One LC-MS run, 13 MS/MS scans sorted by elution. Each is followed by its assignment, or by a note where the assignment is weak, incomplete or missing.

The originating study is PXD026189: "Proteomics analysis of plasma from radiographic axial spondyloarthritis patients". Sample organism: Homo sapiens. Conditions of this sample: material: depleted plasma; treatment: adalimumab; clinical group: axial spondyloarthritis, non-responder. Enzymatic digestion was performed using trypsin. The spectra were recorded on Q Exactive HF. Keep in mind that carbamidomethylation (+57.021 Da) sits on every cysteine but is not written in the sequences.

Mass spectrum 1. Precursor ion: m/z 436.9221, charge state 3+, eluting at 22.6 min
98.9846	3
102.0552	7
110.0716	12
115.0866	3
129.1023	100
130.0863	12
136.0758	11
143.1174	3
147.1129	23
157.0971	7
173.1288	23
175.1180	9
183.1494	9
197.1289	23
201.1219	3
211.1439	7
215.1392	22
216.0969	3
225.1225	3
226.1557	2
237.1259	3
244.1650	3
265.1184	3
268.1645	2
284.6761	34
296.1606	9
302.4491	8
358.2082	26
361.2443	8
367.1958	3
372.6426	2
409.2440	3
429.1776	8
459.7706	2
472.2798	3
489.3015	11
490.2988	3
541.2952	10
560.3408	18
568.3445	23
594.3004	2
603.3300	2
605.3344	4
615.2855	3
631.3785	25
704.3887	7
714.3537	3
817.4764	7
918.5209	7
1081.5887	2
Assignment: VKYTLN[+0.9840]KNSLK
Est. probability: 50%
Alternative assignments: VKYTLNKN[+0.9840]SLK 50%
The site of the modification is ambiguous.
Protein match: Apolipoprotein B-100 (APOB, P04114); Organism: Homo sapiens
Marked peaks (first sequence): 129.10 y_1-H2O+, 130.09 y_1-NH3+, 136.08 Y immonium, 147.11 y_1+, 211.14 b_2-NH3+, 409.24 y_7++, 459.77 y_8++, 541.30 y_9++, 605.33 y_10++, 704.39 y_6+, 817.48 y_7+, 918.52 y_8+, 1081.59 y_9+

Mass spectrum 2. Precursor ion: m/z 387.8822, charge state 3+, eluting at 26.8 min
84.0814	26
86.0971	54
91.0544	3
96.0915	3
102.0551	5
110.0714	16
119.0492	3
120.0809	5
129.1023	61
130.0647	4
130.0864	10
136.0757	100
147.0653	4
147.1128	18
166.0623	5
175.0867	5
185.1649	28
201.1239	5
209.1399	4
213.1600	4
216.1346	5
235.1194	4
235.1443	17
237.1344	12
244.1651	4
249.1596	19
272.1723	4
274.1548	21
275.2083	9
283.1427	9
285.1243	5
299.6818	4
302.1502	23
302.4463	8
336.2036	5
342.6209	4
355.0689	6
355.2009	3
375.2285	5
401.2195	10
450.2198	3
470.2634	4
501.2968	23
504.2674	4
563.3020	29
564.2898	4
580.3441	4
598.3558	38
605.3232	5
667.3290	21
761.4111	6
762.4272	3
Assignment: VW[+15.9949]VYPPEKK
Est. probability: 75%
Marked peaks: 84.08 K-NH3 immonium, 102.06 E immonium, 129.10 y_1-H2O+, 130.09 y_1-NH3+, 136.08 Y immonium, 147.11 y_1+, 274.15 a_2+, 275.21 y_2+, 299.68 y_5++, 302.15 b_2+, 355.20 int PEK, 401.22 b_3+, 580.34 y_5-H2O+, 598.36 y_5+

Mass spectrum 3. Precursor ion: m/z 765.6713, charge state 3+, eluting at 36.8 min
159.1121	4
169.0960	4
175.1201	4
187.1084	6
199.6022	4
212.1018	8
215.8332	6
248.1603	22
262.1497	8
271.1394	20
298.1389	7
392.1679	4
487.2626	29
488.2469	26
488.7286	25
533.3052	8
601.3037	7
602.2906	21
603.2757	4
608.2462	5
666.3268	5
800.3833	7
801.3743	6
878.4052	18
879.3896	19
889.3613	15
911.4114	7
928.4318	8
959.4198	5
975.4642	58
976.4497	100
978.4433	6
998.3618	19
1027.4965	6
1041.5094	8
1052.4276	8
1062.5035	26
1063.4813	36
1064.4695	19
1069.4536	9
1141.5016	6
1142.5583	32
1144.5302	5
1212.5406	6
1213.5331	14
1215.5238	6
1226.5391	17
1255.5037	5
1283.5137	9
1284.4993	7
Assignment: FN[+0.9840]KNNEGTYYSPNYNPQ[+0.9840]SR
Est. probability: 20%
Alternative assignments: FNKN[+0.9840]NEGTYYSPNYNPQ[+0.9840]SR 15%; FNKNN[+0.9840]EGTYYSPNYNPQ[+0.9840]SR 15%; FN[+0.9840]KNNEGTYYSPNYN[+0.9840]PQSR 10%
The site of the modification is ambiguous.
Marked peaks (first sequence): 175.12 y_1+, 212.10 int PN, 262.15 y_2+, 488.25 y_4+, 488.73 y_8++, 602.29 y_5+, 608.25 b_10-NH3++, 879.39 y_7+, 889.36 b_8-NH3+, 959.42 y_8-NH3+, 976.45 y_8+, 1052.43 b_9-NH3+, 1063.48 y_9+, 1069.45 b_9+, 1226.54 y_10+

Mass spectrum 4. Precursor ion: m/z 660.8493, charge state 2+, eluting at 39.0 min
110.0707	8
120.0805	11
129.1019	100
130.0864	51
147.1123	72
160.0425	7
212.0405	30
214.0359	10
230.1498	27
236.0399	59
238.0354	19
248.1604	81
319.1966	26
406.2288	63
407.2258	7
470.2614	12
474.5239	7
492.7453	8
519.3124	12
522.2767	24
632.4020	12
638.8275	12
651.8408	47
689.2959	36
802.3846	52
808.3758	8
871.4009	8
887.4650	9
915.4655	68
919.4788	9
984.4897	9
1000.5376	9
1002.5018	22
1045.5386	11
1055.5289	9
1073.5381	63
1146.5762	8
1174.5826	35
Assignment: TW[+15.9949]RNDLISATK
Est. probability: 70%
Marked peaks: 129.10 y_1-H2O+, 130.09 y_1-NH3+, 147.11 y_1+, 230.15 y_2-H2O+, 248.16 y_2+, 319.20 y_3+, 406.23 y_4+, 492.75 b_8-H2O++, 519.31 y_5+, 632.40 y_6+, 651.84 parent-H2O++, 689.30 b_5+, 802.38 b_6+, 915.47 b_7+, 984.49 b_8-H2O+, 1000.54 y_9-NH3+, 1002.50 b_8+, 1045.54 a_9+, 1055.53 b_9-H2O+, 1073.54 b_9+, 1174.58 b_10+

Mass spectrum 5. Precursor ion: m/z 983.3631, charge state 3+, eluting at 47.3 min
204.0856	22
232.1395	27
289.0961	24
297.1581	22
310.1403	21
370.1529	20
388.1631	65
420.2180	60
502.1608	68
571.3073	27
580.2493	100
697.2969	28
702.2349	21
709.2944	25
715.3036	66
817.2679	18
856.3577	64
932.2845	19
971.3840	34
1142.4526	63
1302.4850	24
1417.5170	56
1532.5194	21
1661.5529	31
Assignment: QCVPTEPCEDAEDDCGNDFQ[+0.9840]CSTGR
Est. probability: 98%
Precursor error: +1.3 ppm; Protein match: Complement component C9 (C9, P02748); Organism: Homo sapiens
Marked peaks: 232.14 y_2+, 289.10 b_2+, 370.15 b_3-H2O+, 388.16 b_3+, 420.22 y_4+, 502.16 int PCED, 580.25 y_5+, 697.30 b_6-H2O+, 702.23 int PCEDAE, 709.29 y_6+, 715.30 b_6+, 856.36 y_7+, 971.38 y_8+, 1142.45 y_10+, 1302.49 y_11+, 1417.52 y_12+, 1532.52 y_13+, 1661.55 y_14+

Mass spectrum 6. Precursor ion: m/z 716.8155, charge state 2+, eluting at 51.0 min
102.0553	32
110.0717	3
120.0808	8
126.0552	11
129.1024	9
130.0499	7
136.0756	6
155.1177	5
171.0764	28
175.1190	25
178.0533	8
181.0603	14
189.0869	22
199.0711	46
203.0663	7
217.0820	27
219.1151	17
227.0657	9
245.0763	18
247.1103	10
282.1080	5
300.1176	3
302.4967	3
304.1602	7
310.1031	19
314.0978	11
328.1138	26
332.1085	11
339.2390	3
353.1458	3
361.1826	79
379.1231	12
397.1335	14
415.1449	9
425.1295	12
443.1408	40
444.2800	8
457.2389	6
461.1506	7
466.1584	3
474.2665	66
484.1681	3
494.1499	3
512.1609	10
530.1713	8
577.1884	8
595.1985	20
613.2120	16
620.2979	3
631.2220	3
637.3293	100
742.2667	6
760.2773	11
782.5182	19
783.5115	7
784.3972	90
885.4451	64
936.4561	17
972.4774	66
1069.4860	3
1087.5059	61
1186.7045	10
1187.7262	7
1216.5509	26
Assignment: Q[+0.9840]SEDSTFYLGER
Est. probability: 99%
Precursor error: +0.7 ppm; Protein match: Ceruloplasmin (CP, P00450); Organism: Homo sapiens
Marked peaks: 102.06 a_1+, 120.08 F immonium, 136.08 Y immonium, 175.12 y_1+, 189.09 a_2+, 199.07 b_2-H2O+, 203.07 int DS, 217.08 b_2+, 227.07 int ED-H2O, 245.08 int ED, 304.16 y_2+, 314.10 int SED-H2O, 328.11 b_3-H2O+, 332.11 int SED, 361.18 y_3+, 443.14 b_4-H2O+, 457.24 y_4-NH3+, 461.15 b_4+, 474.27 y_4+, 530.17 b_5-H2O+, 620.30 y_5-NH3+, 631.22 b_6-H2O+, 637.33 y_5+, 784.40 y_6+, 885.45 y_7+, 972.48 y_8+, 1069.49 y_9-H2O+, 1087.51 y_9+, 1216.55 y_10+

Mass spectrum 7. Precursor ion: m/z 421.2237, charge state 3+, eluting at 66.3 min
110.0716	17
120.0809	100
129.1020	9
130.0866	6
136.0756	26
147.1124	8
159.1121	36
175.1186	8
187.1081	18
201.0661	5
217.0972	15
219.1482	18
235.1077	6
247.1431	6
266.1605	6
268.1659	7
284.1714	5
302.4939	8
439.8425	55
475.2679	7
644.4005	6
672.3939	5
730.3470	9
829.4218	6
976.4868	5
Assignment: VSVFVDW[+31.9898]IHK
Est. probability: 85%
Precursor error: -0.8 ppm
Marked peaks: 110.07 H immonium, 120.08 F immonium, 129.10 y_1-H2O+, 130.09 y_1-NH3+, 147.11 y_1+, 159.11 a_2+, 187.11 b_2+, 219.15 int VF-CO, 247.14 int VF, 266.16 y_2-H2O+, 268.17 b_3-H2O+, 284.17 y_2+, 730.35 y_5+, 829.42 y_6+, 976.49 y_7+

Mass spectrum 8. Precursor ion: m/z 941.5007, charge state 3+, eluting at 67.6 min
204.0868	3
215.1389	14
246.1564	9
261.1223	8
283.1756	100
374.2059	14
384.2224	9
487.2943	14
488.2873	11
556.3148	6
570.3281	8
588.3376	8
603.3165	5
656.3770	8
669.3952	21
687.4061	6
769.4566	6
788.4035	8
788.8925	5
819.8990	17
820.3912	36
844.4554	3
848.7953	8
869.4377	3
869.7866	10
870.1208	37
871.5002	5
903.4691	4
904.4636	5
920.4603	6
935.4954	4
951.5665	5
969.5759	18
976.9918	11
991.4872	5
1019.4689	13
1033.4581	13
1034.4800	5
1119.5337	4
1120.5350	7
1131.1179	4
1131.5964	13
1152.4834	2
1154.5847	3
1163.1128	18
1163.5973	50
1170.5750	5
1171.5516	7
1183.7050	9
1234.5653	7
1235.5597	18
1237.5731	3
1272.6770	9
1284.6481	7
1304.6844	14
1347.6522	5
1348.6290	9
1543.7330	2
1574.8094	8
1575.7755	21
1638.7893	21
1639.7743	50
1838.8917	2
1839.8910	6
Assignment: ITPGKPYILTVPGHLDEM[+15.9949]QLDIQ[+0.9840]AR
Est. probability: 85%
Alternative assignments: ITPGKPYILTVPGHLDEM[+15.9949]Q[+0.9840]LDIQAR 10%
The site of the modification is ambiguous.
Precursor error: +4.2 ppm
Marked peaks (first sequence): 215.14 b_2+, 246.16 y_2+, 283.18 int PGK, 374.21 int PYI, 384.22 int TPGK, 487.29 int PYIL, 488.29 y_4+, 588.34 int PYILT, 603.32 y_5+, 656.38 int PGKPYI, 669.40 b_13++, 687.41 int PYILTV, 820.39 y_14++, 844.46 y_7+, 870.12 y_23+++, 920.46 y_16++, 935.50 parent-H2O+++, 976.99 y_17++, 991.49 y_8+, 1120.54 y_9+, 1131.60 y_20-CH4SO++, 1154.58 y_20-H2O++, 1163.60 y_20++, 1183.71 b_11+, 1235.56 y_10+, 1272.68 y_23-CH4SO++, 1284.65 y_11-CH4SO+, 1304.68 y_23++, 1348.63 y_11+, 1575.78 y_14-CH4SO+, 1639.77 y_14+, 1839.89 y_16+

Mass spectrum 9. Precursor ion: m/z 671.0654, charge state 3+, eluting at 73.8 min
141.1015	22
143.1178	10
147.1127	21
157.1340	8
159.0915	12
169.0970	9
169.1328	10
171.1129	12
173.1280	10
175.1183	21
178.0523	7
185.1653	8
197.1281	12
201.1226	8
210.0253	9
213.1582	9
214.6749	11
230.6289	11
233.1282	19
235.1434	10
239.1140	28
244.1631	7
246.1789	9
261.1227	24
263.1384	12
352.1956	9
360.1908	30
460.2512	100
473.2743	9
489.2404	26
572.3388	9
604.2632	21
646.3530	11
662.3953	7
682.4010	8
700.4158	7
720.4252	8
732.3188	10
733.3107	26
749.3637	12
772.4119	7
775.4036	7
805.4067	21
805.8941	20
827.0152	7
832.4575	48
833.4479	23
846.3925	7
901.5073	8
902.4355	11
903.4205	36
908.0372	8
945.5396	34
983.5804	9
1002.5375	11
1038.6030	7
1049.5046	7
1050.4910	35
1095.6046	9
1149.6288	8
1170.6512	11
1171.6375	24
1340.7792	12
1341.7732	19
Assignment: VPYVIVPLKTGLQEVEVK
Est. probability: 85%
Precursor error: -1.1 ppm; Protein match: Complement C3 (C3, P01024); Organism: Homo sapiens
Marked peaks: 147.11 y_1+, 169.13 a_2+, 197.13 b_2+, 246.18 y_2+, 360.19 b_3+, 572.34 b_5+, 720.43 y_13++, 901.51 y_8+, 908.04 y_16++, 1002.54 y_9+, 1340.78 y_12+, 1341.77 y_12+ M+1

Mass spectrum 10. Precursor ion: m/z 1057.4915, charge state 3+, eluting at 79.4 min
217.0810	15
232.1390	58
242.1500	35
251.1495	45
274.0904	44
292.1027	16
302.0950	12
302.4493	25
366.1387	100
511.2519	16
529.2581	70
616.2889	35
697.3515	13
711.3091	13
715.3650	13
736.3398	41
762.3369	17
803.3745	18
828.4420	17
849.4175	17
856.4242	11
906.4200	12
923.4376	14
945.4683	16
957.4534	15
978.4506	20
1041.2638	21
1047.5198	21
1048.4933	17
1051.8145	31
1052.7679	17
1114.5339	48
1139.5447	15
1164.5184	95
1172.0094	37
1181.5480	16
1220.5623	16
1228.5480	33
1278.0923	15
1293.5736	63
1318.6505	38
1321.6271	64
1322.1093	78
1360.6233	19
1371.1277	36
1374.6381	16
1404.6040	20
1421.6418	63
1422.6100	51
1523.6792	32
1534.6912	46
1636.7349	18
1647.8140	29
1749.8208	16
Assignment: DGEKVSVLCQ[+0.9840]ENYLIQEGEEITCKDGR
Est. probability: 65%
Alternative assignments: DGEKVSVLCQEN[+0.9840]YLIQEGEEITCKDGR 25%
The site of the modification is ambiguous.
Protein match: Complement factor H (CFH, P08603); Organism: Homo sapiens
Marked peaks (first sequence): 232.14 y_2+, 242.15 int IQ, 302.10 b_3+, 511.25 b_5-H2O+, 529.26 b_5+, 616.29 b_6+, 697.35 b_7-H2O+, 711.31 y_12++, 715.37 b_7+, 736.34 y_6+, 762.34 b_13++, 828.44 b_8+, 849.42 y_7+, 978.45 y_8+, 1051.81 parent-NH3+++, 1164.52 y_10+, 1172.01 y_19++, 1228.55 y_20++, 1278.09 y_21++, 1293.57 y_11+, 1321.63 y_22++, 1360.62 b_12+, 1371.13 y_23++, 1404.60 y_12-NH3+, 1421.64 y_12+, 1523.68 b_13+, 1534.69 y_13+, 1636.73 b_14+, 1647.81 y_14+, 1749.82 b_15+

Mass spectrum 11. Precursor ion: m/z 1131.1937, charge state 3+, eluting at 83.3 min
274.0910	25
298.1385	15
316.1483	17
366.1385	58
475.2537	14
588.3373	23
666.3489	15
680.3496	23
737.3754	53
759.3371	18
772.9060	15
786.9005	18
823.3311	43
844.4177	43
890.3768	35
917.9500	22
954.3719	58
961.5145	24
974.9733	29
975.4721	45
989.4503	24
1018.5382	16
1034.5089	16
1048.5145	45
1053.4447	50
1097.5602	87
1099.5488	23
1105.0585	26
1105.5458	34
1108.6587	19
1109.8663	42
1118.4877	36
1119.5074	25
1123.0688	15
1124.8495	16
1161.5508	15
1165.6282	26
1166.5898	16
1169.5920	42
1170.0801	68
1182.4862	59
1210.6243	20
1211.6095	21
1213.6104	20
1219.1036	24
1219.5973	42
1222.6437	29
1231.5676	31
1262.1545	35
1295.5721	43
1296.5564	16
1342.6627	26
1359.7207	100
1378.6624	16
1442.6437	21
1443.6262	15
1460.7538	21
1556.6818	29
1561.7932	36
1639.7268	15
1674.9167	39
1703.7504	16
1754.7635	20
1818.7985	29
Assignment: GRFPLYNLGFGHNVDFNFLEVMSM[+15.9949]ENNGR via the M+1 peak
Est. probability: 90%
Protein match: Inter-alpha-trypsin inhibitor heavy chain H1 (ITIH1, P19827); Organism: Homo sapiens
Marked peaks: 680.35 b_12++, 737.38 b_13++, 759.34 y_7-CH4SO+, 786.90 b_14++, 823.33 y_7+, 844.42 b_15++, 890.38 y_8-CH4SO+, 917.95 b_16++, 954.37 y_8+, 961.51 b_8+, 974.97 b_17++, 975.47 b_17++ M+1, 989.45 y_9-CH4SO+, 1018.54 b_9+, 1048.51 b_18++, 1053.44 y_9+, 1105.06 b_19++, 1118.49 y_10-CH4SO+, 1124.85 parent-H2O+++, 1165.63 b_10+, 1169.59 b_20++, 1182.49 y_10+, 1219.10 b_21++, 1219.60 b_21++ M+1, 1222.64 b_11+, 1231.57 y_11-CH4SO+, 1295.57 y_11+, 1342.66 b_12-NH3+, 1359.72 b_12+, 1442.64 y_12+, 1556.68 y_13+, 1703.75 y_14+, 1818.80 y_15+

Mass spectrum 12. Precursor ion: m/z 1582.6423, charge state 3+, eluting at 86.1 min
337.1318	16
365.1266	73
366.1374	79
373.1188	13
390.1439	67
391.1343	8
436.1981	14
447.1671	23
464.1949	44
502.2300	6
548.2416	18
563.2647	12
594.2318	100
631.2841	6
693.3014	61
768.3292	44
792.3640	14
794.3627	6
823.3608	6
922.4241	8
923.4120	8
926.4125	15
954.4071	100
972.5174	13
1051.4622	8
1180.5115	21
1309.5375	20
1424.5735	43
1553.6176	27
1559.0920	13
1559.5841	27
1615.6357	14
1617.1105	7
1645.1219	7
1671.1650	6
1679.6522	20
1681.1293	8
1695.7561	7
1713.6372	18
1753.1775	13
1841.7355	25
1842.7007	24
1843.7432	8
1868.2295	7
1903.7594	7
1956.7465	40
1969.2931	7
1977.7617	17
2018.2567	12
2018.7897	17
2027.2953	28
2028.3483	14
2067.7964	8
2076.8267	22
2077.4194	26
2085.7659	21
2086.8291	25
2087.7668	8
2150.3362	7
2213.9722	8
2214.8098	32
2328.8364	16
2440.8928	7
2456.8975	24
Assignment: DTWVEHWPEEDECQDEENQKQCQ[+0.9840]DLGAFTESMVVFGCPN via the M+1 peak
Est. probability: 15%
Alternative assignments: DTWVEHWPEEDECQDEENQKQ[+0.9840]CQDLGAFTESMVVFGCPN via the M+1 peak 15%
Marked peaks (first sequence): 365.13 int FGC, 373.12 y_3-NH3+, 390.14 y_3+, 447.17 y_4+, 464.19 int VFGC, 502.23 b_4+, 594.23 y_5+, 631.28 b_5+, 693.30 y_6+, 768.33 b_6+, 792.36 y_7+, 923.41 y_8+, 926.41 a_7+, 954.41 b_7+, 1051.46 b_8+, 1180.51 b_9+, 1309.54 b_10+, 1424.57 b_11+, 1553.62 b_12+, 1559.09 b_24++, 1559.58 b_24++ M+1, 1615.64 b_25++, 1671.17 b_27-NH3++, 1679.65 b_27++, 1713.64 b_13+, 1753.18 b_28++, 1841.74 b_14+, 1868.23 b_30++, 1956.75 b_15+, 2067.80 b_16-H2O+, 2085.77 b_16+, 2214.81 b_17+, 2328.84 b_18+, 2456.90 b_19+

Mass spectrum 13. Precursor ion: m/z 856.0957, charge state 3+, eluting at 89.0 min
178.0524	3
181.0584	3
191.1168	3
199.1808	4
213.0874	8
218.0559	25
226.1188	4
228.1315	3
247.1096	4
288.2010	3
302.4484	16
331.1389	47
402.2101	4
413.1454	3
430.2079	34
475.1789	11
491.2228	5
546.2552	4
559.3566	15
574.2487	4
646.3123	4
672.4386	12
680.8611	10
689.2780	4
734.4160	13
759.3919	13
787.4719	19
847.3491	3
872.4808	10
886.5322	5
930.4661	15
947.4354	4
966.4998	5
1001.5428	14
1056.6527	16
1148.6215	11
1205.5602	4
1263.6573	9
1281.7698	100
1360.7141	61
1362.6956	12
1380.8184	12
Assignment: QSMTLSSEVQ[+0.9840]IPDFDVDLGTILR via the M+1 peak
Est. probability: 55%
Alternative assignments: Q[+0.9840]SMTLSSEVQIPDFDVDLGTILR via the M+1 peak 35%
Protein match: Apolipoprotein B-100 (APOB, P04114); Organism: Homo sapiens
Marked peaks (first sequence): 288.20 y_2+, 475.18 int PDFD, 559.36 y_5+, 574.25 int PDFDV, 672.44 y_6+, 680.86 y_12++, 689.28 int PDFDVD, 787.47 y_7+, 847.35 b_8-NH3+, 886.53 y_8+, 1001.54 y_9+, 1148.62 y_10+, 1205.56 b_11+, 1263.66 y_11+, 1360.71 y_12+